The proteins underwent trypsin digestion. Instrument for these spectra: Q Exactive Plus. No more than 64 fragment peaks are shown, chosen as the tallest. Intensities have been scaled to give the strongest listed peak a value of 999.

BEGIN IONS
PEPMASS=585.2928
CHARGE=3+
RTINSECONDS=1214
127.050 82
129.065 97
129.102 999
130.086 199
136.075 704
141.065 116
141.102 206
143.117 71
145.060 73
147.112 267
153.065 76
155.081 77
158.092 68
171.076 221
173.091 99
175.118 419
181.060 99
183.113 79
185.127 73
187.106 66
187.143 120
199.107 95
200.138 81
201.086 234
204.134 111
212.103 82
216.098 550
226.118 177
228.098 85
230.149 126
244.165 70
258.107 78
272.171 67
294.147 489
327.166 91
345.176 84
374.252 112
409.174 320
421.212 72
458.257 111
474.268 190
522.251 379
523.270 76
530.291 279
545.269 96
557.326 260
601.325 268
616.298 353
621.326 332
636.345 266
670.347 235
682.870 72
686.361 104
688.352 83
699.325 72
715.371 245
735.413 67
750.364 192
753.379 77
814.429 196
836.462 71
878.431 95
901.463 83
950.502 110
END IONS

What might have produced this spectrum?
KASTAAASTSGAEVLDM(ox)K
Posterior probability: 99%
Not ruled out: none close

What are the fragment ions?
y1-H2O at 129.10 | internal SGA at 216.10 | y2 at 294.15 | y4 at 522.25 | y5 at 621.33 | y3 at 409.17 | b6 at 530.29 | b7 at 601.33 | y1 at 147.11 | y5-CH4SO at 557.33 | b8-H2O at 670.35 | y1-NH3 at 130.09 | y8-CH4SO at 814.43 | y6 at 750.36 | y2-CH4SO at 230.15 | y4-CH4SO at 458.26 | y8 at 878.43 | y3-CH4SO at 345.18 | y9-CH4SO at 901.46 | b8 at 688.35 | b2 at 200.14 | b2-NH3 at 183.11 | internal GAE at 258.11

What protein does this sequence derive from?
Uncharacterized protein (PHATRDRAFT_31811, B7FPE7), residues 183 to 200.

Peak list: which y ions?
y1, y2, y3, y4, y5, y6 and y8.